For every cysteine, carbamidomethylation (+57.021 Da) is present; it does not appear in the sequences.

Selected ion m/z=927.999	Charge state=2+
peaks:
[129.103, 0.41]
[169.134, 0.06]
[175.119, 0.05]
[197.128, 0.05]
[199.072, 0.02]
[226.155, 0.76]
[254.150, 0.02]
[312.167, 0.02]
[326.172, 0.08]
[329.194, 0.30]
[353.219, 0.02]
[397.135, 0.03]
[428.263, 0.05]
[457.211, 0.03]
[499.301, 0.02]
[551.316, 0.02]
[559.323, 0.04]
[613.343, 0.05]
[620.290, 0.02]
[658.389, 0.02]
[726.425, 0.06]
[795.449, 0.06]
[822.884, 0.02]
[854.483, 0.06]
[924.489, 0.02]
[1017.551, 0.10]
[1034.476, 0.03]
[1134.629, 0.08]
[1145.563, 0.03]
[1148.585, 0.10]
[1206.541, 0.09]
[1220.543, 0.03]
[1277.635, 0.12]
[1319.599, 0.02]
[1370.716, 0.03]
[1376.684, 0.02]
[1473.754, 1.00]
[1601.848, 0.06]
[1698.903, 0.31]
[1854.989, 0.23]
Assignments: y13 at 1473.754, a3 at 226.155, a2 at 129.103, y15 at 1698.903, y3 at 329.194, p at 1854.989, y11 at 1277.635, y10 at 1148.585, y9 at 1017.551, internal-PVE at 326.172, internal-VP-CO at 169.134, y14 at 1601.848, y7 at 726.425, y8 at 854.483, y6 at 613.343, y1 at 175.119, internal-VP at 197.128, y4 at 428.263, internal-PVEM at 457.211, y5 at 499.301, y3-NH3 at 312.167, b3 at 254.150, internal-PKPVE at 551.316
Top hit: GVPKPVEMYQLNAVPGR - 99%
Modifications: none
Chemical formula: C83H135N23O23S
Theoretical neutral mass: 1853.9822 Da
Matched intensity: 87%
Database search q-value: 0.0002
Measured neutral mass: 1853.983 Da
Order not fixed by the main ion series: G1-V2, P5-V6, P15-G16

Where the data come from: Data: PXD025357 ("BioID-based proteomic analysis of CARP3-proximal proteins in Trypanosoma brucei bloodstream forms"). The sample under study is from Trypanosoma brucei. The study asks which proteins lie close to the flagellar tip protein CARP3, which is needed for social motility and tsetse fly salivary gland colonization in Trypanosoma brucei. The proteins underwent trypsin digestion. Spectrometer: Q Exactive. The software merged each recognised isotope cluster into one peak at charge 1.